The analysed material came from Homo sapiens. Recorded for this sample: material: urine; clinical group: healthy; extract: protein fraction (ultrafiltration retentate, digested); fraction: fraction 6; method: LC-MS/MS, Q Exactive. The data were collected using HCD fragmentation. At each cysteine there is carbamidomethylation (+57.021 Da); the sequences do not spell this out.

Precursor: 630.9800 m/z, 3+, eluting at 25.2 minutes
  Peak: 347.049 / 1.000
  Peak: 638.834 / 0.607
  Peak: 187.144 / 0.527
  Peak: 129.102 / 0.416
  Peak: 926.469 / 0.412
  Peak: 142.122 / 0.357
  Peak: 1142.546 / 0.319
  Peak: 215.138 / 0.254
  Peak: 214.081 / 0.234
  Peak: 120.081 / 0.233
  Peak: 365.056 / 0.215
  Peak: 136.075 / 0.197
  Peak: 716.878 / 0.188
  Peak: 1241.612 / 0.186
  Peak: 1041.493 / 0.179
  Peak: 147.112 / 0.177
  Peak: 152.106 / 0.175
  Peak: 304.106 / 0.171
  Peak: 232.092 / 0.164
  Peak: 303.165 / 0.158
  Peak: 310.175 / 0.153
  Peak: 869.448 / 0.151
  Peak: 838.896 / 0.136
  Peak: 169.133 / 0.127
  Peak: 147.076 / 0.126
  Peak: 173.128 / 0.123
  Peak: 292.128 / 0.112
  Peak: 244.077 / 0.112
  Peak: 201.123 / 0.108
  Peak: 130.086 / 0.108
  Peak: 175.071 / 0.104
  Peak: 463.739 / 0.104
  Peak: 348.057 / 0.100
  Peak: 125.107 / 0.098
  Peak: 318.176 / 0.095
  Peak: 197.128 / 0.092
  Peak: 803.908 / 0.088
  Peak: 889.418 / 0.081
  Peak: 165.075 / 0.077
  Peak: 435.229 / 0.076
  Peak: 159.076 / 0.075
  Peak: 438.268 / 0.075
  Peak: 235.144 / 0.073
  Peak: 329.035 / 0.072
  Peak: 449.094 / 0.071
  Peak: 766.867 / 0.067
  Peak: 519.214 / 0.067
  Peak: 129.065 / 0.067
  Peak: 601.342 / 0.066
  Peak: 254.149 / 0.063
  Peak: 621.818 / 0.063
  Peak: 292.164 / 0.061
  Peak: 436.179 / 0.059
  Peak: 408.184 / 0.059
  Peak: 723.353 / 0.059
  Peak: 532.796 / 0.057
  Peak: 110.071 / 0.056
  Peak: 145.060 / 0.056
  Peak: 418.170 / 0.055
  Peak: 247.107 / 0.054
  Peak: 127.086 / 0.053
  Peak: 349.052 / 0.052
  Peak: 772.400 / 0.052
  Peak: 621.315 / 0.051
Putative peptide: LTGSSGFVTDGPGNYKYK (very high)
Theoretical neutral mass: 1889.9159 Da
Explained intensity: 55%
Cleavages seen: 13 of 17
Source protein: Attractin (ATRN, O75882)
Protein positions: 138-155
Protein's organism: Homo sapiens
Residues the ladder does not order: G3-S4, G6-F7, G13-Y15
Peak annotations:
ion	m/z
imm. F	120.081
y1-H2O	129.102
y1-NH3	130.086
imm. Y	136.075
GS internal	145.060
y2-NH3^2	147.076
y1	147.112
TG internal	159.076
VT-CO internal	173.128
SS internal	175.071
a2	187.144
b2-H2O	197.128
VT internal	201.123
GSS-H2O internal	214.081
b2	215.138
GSS internal	232.092
b3-H2O	254.149
SGF internal	292.128
y2-H2O	292.164
y2	310.175
y7^2	435.229
y3	438.268
y8^2	463.739
y11^2	621.315
y11^2 isotope	621.818
y13^2	723.353
y14^2	766.867
y6	772.400
y16^2	838.896
y7	869.448
y17^2	889.418
y8	926.469
y9	1041.493
y10	1142.546
y11	1241.612